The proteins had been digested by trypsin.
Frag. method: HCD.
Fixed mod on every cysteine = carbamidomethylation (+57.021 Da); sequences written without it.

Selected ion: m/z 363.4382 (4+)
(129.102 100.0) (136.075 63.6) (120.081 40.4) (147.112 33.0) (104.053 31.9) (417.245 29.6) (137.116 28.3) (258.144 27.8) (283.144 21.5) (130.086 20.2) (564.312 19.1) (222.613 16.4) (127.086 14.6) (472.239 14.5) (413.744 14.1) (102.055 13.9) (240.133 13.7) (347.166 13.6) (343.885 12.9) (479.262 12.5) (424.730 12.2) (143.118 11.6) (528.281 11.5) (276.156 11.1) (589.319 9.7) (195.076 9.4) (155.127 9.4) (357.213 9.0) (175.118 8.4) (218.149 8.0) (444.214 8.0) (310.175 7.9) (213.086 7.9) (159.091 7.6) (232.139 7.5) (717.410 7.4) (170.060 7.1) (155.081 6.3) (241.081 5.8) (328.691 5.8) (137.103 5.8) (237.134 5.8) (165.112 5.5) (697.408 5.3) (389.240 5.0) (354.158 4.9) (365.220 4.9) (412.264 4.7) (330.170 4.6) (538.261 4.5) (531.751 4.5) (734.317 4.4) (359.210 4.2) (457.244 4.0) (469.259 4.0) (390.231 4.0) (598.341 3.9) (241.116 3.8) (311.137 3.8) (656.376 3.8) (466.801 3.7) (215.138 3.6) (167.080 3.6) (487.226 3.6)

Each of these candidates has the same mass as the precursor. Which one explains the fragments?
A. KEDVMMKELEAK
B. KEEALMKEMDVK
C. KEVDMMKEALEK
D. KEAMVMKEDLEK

Answer C: KEVDMMKEALEK. Matched b and y ions per candidate: 9 for A, 2 for B, 12 for C and 5 for D.

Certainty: firm
Identified fragments: 102.055 -> immonium E; 104.053 -> immonium M; 129.102 -> y_1-H2O; 130.086 -> y_1-NH3; 147.112 -> y_1; 240.133 -> b_2-H2O; 241.116 -> b_2-NH3; 258.144 -> b_2; 276.156 -> y_2; 357.213 -> b_3; 359.210 -> y_6 2+; 389.240 -> y_3; 424.730 -> y_7 2+; 472.239 -> b_4; 487.226 -> b_8-H2O 2+; 531.751 -> b_9 2+; 589.319 -> y_5; 717.410 -> y_6; 734.317 -> b_6